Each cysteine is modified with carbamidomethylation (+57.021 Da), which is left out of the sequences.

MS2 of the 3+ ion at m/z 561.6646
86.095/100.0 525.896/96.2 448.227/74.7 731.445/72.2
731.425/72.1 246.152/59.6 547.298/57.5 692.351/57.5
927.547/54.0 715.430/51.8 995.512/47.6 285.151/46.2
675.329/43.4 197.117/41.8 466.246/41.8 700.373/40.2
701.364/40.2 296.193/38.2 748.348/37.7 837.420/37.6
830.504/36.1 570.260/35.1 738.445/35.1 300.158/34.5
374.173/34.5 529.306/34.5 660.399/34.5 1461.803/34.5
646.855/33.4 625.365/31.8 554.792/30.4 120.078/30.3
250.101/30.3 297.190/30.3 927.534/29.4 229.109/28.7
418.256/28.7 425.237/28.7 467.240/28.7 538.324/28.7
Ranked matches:
1) ITVELISPVALELGTK (prob. 90%)
Modifications: none; Elemental formula: C77H135N17O24; Theoretical neutral mass: 1681.9866 Da; Precursor error: -8.7 ppm; Protein match: Elongation factor Tu (tuf, P56003); Residues: 364-379; Organism: Helicobacter pylori; Observed mass: 1681.972 Da
Explained peaks: 86.095 imm. L/I, 296.193 b3-18, 425.237 b4-18, 529.306 y5-18, 538.324 b5-18, 547.298 y5, 660.399 y6, 731.425 y7, 738.445 b7-18, 830.504 y8, 927.547 y9

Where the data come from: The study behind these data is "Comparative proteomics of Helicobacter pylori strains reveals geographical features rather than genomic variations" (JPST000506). Sample details: organism: Helicobacter pylori. The peptides come from proteins digested with trypsin.